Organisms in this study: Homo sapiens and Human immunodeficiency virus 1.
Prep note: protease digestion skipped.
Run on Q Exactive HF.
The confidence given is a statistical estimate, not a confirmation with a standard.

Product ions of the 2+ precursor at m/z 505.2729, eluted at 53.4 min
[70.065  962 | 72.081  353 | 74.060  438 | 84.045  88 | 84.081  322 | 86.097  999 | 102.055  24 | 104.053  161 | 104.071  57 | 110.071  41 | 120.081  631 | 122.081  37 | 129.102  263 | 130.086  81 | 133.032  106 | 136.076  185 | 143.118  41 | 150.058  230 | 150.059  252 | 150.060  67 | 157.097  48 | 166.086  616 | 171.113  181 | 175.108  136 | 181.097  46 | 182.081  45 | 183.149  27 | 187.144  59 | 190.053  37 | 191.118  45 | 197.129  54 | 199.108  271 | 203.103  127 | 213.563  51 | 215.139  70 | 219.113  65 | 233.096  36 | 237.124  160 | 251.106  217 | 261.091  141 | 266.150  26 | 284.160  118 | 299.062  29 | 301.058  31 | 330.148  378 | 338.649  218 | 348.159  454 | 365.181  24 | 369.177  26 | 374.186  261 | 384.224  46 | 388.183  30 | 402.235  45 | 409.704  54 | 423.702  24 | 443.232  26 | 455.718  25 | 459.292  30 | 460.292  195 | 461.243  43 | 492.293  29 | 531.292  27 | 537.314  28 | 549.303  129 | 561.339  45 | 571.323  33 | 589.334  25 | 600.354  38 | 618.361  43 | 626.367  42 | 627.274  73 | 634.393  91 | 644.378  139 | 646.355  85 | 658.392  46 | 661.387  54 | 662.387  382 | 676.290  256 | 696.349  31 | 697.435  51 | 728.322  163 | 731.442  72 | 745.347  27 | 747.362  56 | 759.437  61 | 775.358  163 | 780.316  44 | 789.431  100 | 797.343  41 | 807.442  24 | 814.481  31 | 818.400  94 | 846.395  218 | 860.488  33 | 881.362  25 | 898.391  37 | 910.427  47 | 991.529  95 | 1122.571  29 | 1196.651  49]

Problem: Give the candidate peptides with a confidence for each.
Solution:
  TTKAFLPTM | 99%

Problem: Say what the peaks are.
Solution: 70.065 -> Imm-P, 74.060 -> a1+, 84.081 -> Imm-K-NH3, 86.097 -> Imm-L/I, 104.053 -> Imm-M, 120.081 -> Imm-F, 150.059 -> y1+, 171.113 -> internal-PT-CO, 175.108 -> a2+, 181.097 -> internal-PT-H2O, 191.118 -> internal-AF-CO, 199.108 -> internal-PT, 203.103 -> b2+, 219.113 -> internal-AF, 233.096 -> y2-H2O+, 251.106 -> y2+, 266.150 -> b5-H2O++, 330.148 -> y3-H2O+, 348.159 -> y3+, 384.224 -> b4-H2O+, 402.235 -> b4+, 443.232 -> y4-H2O+, 460.292 -> internal-KAFL, 461.243 -> y4+, 531.292 -> b5-H2O+, 549.303 -> b5+, 634.393 -> a6+, 644.378 -> b6-H2O+, 662.387 -> b6+, 731.442 -> a7+, 759.437 -> b7+, 789.431 -> y7-H2O+, 807.442 -> y7+, 860.488 -> b8+